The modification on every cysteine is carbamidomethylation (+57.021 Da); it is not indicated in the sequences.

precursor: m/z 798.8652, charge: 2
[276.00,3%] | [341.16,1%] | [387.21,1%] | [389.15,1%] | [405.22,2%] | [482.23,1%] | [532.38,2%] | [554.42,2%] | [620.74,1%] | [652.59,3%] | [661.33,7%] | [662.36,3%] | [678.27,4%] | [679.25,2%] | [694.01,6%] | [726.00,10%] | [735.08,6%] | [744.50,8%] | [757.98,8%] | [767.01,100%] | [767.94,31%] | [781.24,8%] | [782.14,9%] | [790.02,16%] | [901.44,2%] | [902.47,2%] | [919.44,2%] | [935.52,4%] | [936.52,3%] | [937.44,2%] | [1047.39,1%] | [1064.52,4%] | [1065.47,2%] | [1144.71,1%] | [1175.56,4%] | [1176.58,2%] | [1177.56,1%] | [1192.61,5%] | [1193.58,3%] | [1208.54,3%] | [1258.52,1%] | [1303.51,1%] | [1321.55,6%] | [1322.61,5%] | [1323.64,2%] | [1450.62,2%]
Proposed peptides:
1. M[+15.9949]KEQEKECELEK (0.99)
Chemical formula: C64H109N17O26S2
Calculated mass: 1595.7171 Da
Matched intensity: 17%
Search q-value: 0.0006
Protein: Protein PRRC2C (PRRC2C, Q9Y520)
Residues: 580-591
Organism: Homo sapiens
Peak annotations:
[276.00,3%] (none) | [341.16,1%] (none) | [387.21,1%] (none) | [389.15,1%] (none) | [405.22,2%] (none) | [482.23,1%] (none) | [532.38,2%] (none) | [554.42,2%] (none) | [620.74,1%] (none) | [652.59,3%] (none) | [661.33,7%] (none) | [662.36,3%] (none) | [678.27,4%] (y5) | [679.25,2%] (none) | [694.01,6%] (none) | [726.00,10%] (none) | [735.08,6%] (none) | [744.50,8%] (none) | [757.98,8%] (none) | [767.01,100%] (none) | [767.94,31%] (none) | [781.24,8%] (none) | [782.14,9%] (none) | [790.02,16%] (prec-18^2) | [901.44,2%] (none) | [902.47,2%] (none) | [919.44,2%] (b7) | [935.52,4%] (y7) | [936.52,3%] (none) | [937.44,2%] (none) | [1047.39,1%] (none) | [1064.52,4%] (y8) | [1065.47,2%] (y8 M+1) | [1144.71,1%] (none) | [1175.56,4%] (y9-17) | [1176.58,2%] (y9-17 M+1) | [1177.56,1%] (none) | [1192.61,5%] (y9) | [1193.58,3%] (y9 M+1) | [1208.54,3%] (b9) | [1258.52,1%] (none) | [1303.51,1%] (none) | [1321.55,6%] (none) | [1322.61,5%] (none) | [1323.64,2%] (none) | [1450.62,2%] (b11)

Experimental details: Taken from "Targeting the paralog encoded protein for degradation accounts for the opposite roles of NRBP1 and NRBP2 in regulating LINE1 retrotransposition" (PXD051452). Sample organism: Homo sapiens. The sample was digested using trypsin. Low-resolution MS/MS; allow 0.5 m/z on fragment masses.